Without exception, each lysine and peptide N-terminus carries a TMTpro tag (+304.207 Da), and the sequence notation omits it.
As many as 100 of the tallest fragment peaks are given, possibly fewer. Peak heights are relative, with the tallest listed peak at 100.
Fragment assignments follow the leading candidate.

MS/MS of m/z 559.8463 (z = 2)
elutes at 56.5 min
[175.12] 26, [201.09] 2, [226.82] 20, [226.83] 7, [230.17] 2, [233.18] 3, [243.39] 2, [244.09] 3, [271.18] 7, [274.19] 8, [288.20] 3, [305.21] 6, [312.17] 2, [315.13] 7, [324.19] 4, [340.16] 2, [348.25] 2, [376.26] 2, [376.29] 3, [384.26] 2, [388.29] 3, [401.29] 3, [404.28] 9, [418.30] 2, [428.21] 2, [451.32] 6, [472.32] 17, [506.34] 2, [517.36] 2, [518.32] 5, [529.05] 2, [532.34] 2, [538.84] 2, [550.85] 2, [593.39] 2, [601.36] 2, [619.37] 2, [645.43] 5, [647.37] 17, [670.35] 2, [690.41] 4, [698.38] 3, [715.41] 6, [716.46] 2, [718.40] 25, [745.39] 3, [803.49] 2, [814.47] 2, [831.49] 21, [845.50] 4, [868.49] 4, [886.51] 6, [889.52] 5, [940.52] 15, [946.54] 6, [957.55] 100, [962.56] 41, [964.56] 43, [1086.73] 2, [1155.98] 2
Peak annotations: 175.12 is y1; 288.20 is y2; 401.29 is y3; 472.32 is y4; 601.36 is y5; 715.41 is y6; 404.28 is b1; 518.32 is b2; 647.37 is b3; 718.40 is b4; 831.49 is b5; 271.18 is y2-NH3; 384.26 is y3-NH3; 698.38 is y6-NH3; 376.29 is a1; 619.37 is a3; 690.41 is a4; 803.49 is a5; 315.13 is int. NEA; 428.21 is int. NEAL; 305.21 is intact tag
Matches:
#1 VNEALLR 99%
Mods: only the fixed ones
Calculated monoisotopic mass: 1117.6780 Da
Matched intensity: 35%
Protein: Histidinol-phosphate aminotransferase (hisC, P60998)
Location: 322-328
Organism: Bdellovibrio bacteriovorus
Probable second peptide in the scan: AGVLAEVR [z=2] - 274.19 is y2; 532.34 is b3; 645.43 is b4; 716.46 is b5; 845.50 is b6

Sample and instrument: Sample source (organism): Bdellovibrio bacteriovorus HD100. The sample: strain: HD100 and K-12 MG1655; material: cell pellet; genotype: wild type; medium: Ca/HEPES buffer. Proteolysis: trypsin. The peptides were measured on Orbitrap Fusion Lumos.